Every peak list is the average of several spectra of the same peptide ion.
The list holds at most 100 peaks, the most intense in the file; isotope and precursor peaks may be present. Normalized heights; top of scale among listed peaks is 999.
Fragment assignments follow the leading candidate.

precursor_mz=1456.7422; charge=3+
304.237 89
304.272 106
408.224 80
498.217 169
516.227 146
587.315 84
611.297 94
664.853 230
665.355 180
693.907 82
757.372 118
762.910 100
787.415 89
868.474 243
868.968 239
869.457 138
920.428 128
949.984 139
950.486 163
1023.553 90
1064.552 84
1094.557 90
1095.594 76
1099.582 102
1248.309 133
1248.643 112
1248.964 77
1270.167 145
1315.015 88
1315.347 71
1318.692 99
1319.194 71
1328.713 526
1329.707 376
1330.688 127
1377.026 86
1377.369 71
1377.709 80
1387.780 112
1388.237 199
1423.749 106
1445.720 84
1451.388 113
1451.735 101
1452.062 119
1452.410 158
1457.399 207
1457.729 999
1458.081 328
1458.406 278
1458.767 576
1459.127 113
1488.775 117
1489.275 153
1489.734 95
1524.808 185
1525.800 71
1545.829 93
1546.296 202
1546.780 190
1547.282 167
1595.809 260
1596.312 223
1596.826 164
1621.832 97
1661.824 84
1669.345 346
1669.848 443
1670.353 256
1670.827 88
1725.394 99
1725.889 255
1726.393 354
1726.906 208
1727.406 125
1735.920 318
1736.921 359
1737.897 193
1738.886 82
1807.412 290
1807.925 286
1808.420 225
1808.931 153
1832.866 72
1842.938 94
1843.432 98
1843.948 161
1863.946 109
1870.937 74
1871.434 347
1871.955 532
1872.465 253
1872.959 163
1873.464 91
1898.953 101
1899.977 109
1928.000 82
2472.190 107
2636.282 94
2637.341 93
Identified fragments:
587.315,y5
787.415,y7
1023.553,y9
1094.557,y10
1328.713,y12
664.853,y12^2
1524.808,y14
762.910,y14^2
1099.582,y21^2
2637.341,y26
498.217,b5
611.297,b6
868.474,y8-18
869.457,y8-17
1621.832,y15-18
1725.394,y33-17^2
1870.937,y36-17^2
665.355,y12^2+i
1329.707,y12+i
1525.800,y14+i
1725.889,y33-17^2+i
1726.393,y33-17^2+2i
1726.906,y33-17^2+3i
Proposed sequence: E(pyro)IADSIGAYLFVDM(ox)AHVAGLVAAGVYPN(deam)PVPHAHVVTTTTHK
ID confidence: 90%
Calculated monoisotopic mass: 4367.2049 Da | Backbone bonds with an ion: 10 of 41 | From protein: Serine hydroxymethyltransferase (glyA, P0A825) | Order taken from the database: E1-S5, G7-H16, V17-V21, A22-N28, P29-V30, P31-H32, H34-V35, V36-T37, T38-K42

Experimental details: Material from Escherichia coli was analysed. Fragmentation type: HCD.